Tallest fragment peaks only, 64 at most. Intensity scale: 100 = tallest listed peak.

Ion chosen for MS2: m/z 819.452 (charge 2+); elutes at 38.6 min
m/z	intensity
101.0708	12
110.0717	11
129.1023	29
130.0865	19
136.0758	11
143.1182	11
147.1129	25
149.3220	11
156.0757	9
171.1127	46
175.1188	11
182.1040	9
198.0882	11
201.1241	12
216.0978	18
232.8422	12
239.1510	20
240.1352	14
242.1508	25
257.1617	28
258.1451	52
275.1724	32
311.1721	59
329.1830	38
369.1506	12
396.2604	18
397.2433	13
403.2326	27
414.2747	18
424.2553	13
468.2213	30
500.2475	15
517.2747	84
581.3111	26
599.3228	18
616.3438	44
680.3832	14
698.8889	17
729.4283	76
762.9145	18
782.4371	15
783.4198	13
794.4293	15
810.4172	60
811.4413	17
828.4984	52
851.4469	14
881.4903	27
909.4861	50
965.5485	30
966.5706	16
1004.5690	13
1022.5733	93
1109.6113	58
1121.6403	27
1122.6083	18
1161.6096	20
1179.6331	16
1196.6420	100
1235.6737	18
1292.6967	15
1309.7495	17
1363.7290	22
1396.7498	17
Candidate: LGASLSSGHVLVNGAQK
Reliability: near certain
Mods: none | Elemental formula: C70H120N22O23 | Calculated mass: 1636.8897 Da | Bonds covered: 15 of 16 | Protein's organism: Zalophus californianus | Residues the ladder does not order: S7-G8
Explained peaks: imm(Q) = 101.0708; imm(H) = 110.0717; y1-H2O = 129.1023; y1-NH3 = 130.0865; a2 = 143.1182; y1 = 147.1129; b2 = 171.1127; internal GAS-H2O = 198.0882; internal SL = 201.1241; internal GAS = 216.0978; b3 = 242.1508; y2-H2O = 257.1617; y2-NH3 = 258.1451; y2 = 275.1724; b4-H2O = 311.1721; b4 = 329.1830; internal SSGH = 369.1506; y4 = 403.2326; b5-H2O = 424.2553; y5-NH3 = 500.2475; y5 = 517.2747; y6-NH3 = 599.3228; y6 = 616.3438; y14++ = 698.8889; y7 = 729.4283; y16++ = 762.9145; b9 = 810.4172; y8 = 828.4984; a10 = 881.4903; b10 = 909.4861; y9 = 965.5485; b11-H2O = 1004.5690; b11 = 1022.5733; y11 = 1109.6113; b12 = 1121.6403; y12-NH3 = 1179.6331; y12 = 1196.6420; b13 = 1235.6737; b14 = 1292.6967; b15 = 1363.7290; y14 = 1396.7498

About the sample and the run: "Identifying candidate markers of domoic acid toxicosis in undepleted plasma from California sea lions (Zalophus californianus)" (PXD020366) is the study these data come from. Taxon: Zalophus californianus. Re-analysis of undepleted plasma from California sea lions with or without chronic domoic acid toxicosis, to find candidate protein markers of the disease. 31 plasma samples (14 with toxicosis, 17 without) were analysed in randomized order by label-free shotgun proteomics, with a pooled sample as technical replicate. Sample conditions: material: plasma, undepleted. Digestion: trypsin. Acquisition instrument: Orbitrap Fusion Lumos.